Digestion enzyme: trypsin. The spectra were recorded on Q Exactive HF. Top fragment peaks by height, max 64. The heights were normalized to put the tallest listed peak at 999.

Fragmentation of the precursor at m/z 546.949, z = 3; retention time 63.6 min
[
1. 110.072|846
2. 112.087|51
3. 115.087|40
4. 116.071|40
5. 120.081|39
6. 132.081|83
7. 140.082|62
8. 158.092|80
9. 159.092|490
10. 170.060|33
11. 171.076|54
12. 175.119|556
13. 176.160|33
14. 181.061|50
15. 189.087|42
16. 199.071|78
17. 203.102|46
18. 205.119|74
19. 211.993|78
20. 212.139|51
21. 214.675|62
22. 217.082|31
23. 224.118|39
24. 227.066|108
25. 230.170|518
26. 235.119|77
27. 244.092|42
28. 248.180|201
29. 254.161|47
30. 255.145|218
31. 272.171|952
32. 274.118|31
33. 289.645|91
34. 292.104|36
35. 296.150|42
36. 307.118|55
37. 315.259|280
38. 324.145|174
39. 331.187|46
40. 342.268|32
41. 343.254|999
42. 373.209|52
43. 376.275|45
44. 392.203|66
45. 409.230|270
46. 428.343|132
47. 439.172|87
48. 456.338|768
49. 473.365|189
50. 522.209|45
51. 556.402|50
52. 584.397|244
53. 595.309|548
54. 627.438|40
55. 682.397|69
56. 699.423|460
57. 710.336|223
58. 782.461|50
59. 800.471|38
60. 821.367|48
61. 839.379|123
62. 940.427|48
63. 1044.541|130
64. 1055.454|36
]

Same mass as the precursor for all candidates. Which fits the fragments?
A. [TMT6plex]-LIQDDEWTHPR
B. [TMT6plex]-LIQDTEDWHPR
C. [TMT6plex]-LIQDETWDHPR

It is B, [TMT6plex]-LIQDTEDWHPR. Matched ions (b and y): 10 for A, 15 for B and 11 for C.

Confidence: almost certain
Annotated peaks:
b1: 343.254
y2: 272.171
immonium H: 110.072
b2: 456.338
y1: 175.119
y4: 595.309
cleaved tag: 230.170
immonium W: 159.092
b4: 699.423
a1: 315.259
y3: 409.230
b3: 584.397
y5: 710.336
y2-NH3: 255.145
int. WH: 324.145
a2: 428.343
b7: 1044.541
y6: 839.379
y4-NH3^2+: 289.645
int. DWH: 439.172
y1-NH3: 158.092
int. DT-H2O: 199.071
int. HP: 235.119
y3^2+: 205.119
b4-NH3: 682.397
y3-NH3: 392.203
immonium R-NH3: 112.087
b5-H2O: 782.461
a3: 556.402
y7: 940.427
y6-H2O: 821.367
y2-H2O: 254.161
int. WH-CO: 296.150
int. QD: 244.092
int. DT-CO: 189.087
b5: 800.471
y8: 1055.454
int. DT: 217.082